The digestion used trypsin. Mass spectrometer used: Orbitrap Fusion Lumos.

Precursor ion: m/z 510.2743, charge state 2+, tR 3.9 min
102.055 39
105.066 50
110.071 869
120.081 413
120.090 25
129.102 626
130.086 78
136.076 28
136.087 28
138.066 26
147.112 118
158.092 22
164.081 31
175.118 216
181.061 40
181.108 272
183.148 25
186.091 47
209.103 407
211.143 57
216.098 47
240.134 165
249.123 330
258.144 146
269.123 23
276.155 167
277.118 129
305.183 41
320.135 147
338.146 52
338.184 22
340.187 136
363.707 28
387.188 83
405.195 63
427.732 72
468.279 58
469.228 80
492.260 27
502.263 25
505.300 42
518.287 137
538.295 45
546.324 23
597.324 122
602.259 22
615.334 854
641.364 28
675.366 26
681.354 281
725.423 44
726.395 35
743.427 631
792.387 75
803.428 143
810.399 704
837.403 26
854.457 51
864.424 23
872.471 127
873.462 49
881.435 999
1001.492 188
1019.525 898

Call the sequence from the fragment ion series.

For precursor m/z 510.2743 and charge 2+: neutral mass 1018.534 Da.

y ladder from the C-terminus, baseline water + proton = 19.018:
y1 147.112: +128.094 = K
y2 276.155: +129.043 = E
y3 405.195: +129.040 = E
y5 615.334: +210.139 = a gap, perhaps L/I + P
y6 743.427: +128.093 = K
y7 872.471: +129.044 = E
Whole peptide (MH+) minus the last y ion: 147.07 = F

b-ion ladder, read starting at the N-terminus, from a single proton (1.007):
b2 277.118: +276.111 = a gap, perhaps E + F
b4 502.263: +225.145 = a gap, perhaps K + P

From b 502.263, y 615.334 and the neutral mass: 97.05 = P
From b 502.263, y 405.195 and the neutral mass: 113.09 = L/I

Assigned peptide FEKPLEEK, theoretical mass 1018.534 Da. The masses do not tell L from I, so that choice is not read from the ladders.

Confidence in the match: 0.99
Ions assigned:
- 147.112: y1
- 276.155: y2
- 405.195: y3
- 615.334: y5
- 743.427: y6
- 872.471: y7
- 277.118: b2
- 502.263: b4
- 129.102: y1-H2O
- 130.086: y1-NH3
- 258.144: y2-H2O
- 387.188: y3-H2O
- 597.324: y5-H2O
- 725.423: y6-H2O
- 363.707: y6-NH3^2
- 854.457: y7-H2O
- 427.732: y7-H2O^2
- 249.123: a2
- 340.187: internal PLE
- 468.279: internal EKPL
- 469.228: internal PLEE
- 102.055: Imm-E
- 120.081: Imm-F
Looks chimeric with: HAEYTLER, charge 2, m/z 509.75; its peaks: y1 175.118, b2 209.103, b3 338.146, b5 602.259, y5 681.354, y6 810.399, y7 881.435